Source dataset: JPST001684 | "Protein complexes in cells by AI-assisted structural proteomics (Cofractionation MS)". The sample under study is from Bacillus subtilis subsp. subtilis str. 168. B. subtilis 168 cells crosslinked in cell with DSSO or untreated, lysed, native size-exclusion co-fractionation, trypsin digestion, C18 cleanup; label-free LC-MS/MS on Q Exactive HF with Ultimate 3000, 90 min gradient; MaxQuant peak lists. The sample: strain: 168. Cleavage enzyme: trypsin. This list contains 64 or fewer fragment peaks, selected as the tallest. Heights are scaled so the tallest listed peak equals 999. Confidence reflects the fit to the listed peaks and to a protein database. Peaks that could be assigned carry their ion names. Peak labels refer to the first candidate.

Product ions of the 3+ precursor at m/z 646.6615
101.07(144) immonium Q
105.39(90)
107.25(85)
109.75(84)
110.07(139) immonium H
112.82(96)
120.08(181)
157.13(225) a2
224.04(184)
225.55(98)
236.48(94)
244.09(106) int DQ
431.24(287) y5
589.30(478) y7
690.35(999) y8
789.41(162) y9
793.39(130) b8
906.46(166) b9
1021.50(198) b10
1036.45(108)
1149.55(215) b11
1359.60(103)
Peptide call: LAGEHGIDLDQVTGTGAGGR[Methyl] (very weak, 35%)